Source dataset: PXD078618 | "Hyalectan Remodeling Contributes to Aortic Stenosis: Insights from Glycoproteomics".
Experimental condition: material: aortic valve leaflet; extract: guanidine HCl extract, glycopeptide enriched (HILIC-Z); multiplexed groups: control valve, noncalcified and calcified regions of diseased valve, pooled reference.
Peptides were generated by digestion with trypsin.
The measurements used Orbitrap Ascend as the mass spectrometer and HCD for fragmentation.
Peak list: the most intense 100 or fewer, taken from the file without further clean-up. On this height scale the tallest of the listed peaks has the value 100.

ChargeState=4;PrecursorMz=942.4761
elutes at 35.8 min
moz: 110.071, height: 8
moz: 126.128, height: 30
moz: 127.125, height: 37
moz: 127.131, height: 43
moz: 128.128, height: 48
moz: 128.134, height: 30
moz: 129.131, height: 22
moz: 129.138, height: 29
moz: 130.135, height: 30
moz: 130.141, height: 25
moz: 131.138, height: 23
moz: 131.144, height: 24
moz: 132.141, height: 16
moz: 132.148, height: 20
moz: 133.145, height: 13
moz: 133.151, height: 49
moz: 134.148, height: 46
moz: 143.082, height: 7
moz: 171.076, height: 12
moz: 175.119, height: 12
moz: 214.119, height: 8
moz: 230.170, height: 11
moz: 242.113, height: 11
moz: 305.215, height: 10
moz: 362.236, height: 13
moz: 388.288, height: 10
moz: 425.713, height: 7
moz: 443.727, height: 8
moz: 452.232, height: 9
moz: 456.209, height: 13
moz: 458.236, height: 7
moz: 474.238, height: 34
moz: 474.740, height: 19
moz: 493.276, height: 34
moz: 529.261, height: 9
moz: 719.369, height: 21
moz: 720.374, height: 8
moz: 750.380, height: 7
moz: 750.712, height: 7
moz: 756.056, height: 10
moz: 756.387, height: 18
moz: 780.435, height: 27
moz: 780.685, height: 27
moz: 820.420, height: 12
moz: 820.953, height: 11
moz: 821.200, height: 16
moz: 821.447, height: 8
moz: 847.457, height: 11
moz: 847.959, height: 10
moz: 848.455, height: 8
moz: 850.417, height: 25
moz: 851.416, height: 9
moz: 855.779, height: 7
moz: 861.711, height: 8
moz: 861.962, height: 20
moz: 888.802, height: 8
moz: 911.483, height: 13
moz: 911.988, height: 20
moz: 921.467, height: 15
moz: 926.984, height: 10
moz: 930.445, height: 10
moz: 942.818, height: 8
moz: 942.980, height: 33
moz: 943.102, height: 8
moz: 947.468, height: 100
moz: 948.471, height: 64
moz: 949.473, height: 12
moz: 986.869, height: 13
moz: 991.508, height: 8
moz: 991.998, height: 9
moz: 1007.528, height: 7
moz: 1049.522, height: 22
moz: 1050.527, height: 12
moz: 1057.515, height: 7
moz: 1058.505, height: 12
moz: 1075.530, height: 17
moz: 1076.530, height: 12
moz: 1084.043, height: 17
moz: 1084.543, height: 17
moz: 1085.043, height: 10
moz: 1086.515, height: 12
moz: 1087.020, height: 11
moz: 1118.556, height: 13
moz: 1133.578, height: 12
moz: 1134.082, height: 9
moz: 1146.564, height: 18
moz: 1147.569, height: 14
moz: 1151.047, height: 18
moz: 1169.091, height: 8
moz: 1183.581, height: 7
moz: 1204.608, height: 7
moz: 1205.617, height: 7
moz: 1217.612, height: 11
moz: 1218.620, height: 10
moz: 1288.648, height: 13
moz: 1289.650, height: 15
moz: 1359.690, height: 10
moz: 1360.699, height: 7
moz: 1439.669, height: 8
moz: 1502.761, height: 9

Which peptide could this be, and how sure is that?
  (+304.21)-GMPETTQPDK(+304.21)QC(+57.02)GQVAAAAAAQPPASHGPER - very strong

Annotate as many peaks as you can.
110.07 immonium H | 126.13 reporter ion | 127.13 reporter ion | 127.13 reporter ion | 128.13 reporter ion | 128.13 reporter ion | 129.13 reporter ion | 129.14 reporter ion | 130.14 reporter ion | 130.14 reporter ion | 131.14 reporter ion | 131.14 reporter ion | 132.14 reporter ion | 132.15 reporter ion | 133.15 reporter ion | 133.15 reporter ion | 134.15 reporter ion | 143.08 internal AA | 175.12 y1 | 214.12 internal AAA | 305.22 whole tag | 362.24 b1 | 425.71 y8^2 | 458.24 y4 | 474.24 y9^2 | 474.74 y9^2 13C | 493.28 b2 | 529.26 y10-H2O^2 | 719.37 b4 | 720.37 b4 13C | 820.42 b5 | 847.46 b10^2 | 847.96 b10^2 13C | 848.46 b10^2 13C2 | 850.42 y8 | 851.42 y8 13C | 911.48 b11^2 | 911.99 b11^2 13C | 921.47 b6 | 930.45 y9-NH3 | 947.47 y9 | 948.47 y9 13C | 949.47 y9 13C2 | 991.51 b12^2 | 1049.52 b7 | 1050.53 b7 13C | 1057.52 y10-H2O | 1058.51 y10-NH3 | 1075.53 y10 | 1076.53 y10 13C | 1084.04 b14^2 | 1084.54 b14^2 13C | 1085.04 b14^2 13C2 | 1133.58 b15^2 | 1134.08 b15^2 13C | 1146.56 b8 | 1147.57 b8 13C | 1169.09 b16^2 | 1204.61 b17^2 | 1217.61 y12 | 1218.62 y12 13C | 1288.65 y13 | 1289.65 y13 13C | 1359.69 y14 | 1360.70 y14 13C

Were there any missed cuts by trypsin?
Yes, 1; the enzyme did not cut after K10.

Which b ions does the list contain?
b1, b2, b4, b5, b6, b7, b8, b10, b11, b12, b14, b15, b16 and b17.

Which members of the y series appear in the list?
y1, y4, y8, y9, y10, y12, y13 and y14.

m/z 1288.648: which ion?
The peak at m/z 1288.648 is assigned to y13, which represents the last 13 residues (AAAQPPASHGPER), charge 1+.